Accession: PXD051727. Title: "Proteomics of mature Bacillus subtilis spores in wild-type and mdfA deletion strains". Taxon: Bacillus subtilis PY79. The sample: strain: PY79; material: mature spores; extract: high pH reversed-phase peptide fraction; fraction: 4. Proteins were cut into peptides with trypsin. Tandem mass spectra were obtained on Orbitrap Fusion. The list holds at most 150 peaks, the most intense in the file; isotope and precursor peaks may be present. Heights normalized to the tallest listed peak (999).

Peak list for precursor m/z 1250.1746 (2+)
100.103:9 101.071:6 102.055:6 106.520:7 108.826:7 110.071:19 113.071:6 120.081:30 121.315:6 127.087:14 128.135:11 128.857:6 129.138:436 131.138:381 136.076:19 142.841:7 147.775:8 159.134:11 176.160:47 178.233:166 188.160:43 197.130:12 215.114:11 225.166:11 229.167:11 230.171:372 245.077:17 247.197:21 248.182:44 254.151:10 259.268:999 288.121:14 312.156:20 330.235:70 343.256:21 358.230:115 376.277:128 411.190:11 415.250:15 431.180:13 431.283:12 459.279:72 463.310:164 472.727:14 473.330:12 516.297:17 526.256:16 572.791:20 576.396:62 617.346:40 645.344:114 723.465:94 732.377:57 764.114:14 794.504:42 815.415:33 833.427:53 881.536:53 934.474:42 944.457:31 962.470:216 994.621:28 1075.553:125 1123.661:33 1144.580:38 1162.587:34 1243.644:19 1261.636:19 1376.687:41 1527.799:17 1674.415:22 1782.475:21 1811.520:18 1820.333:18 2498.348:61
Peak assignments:
376.277,y1 +K(tmt)
463.310,y2 +S
576.396,y3 +I
723.465,y4 +F
794.504,y5 +A
881.536,y6 +S
994.621,y7 +L
1123.661,y8 +E
358.230,b1 +(tmt)-Q
459.279,b2 +T
516.297,b3 +G
645.344,b4 +E
732.377,b5 +S
833.427,b6 +T
962.470,b7 +E
1075.553,b8 +I
1162.587,b9 +S
1376.687,b11 +VD
815.415,b6-H2O
944.457,b7-H2O
1144.580,b9-H2O
1243.644,b10-H2O
330.235,a1
431.283,a2
617.346,a4
934.474,a7
245.077,internal DE
288.121,internal TGE
431.180,internal SVDE
101.071,Q immonium
102.055,E immonium
120.081,F immonium
230.171,tag ion
128.135,tag reporter
129.138,tag reporter
131.138,tag reporter
Sequence: (tmt)-QTGESTEISVDELSAFISK(tmt)
Assignment confidence: 90%
Competing matches: none in contention
Monoisotopic mass: 2498.3158 Da
Mass error: +7.6 ppm
Backbone bonds with an ion: 17 of 18
Species: Bacillus subtilis
Measured neutral mass: 2498.335 Da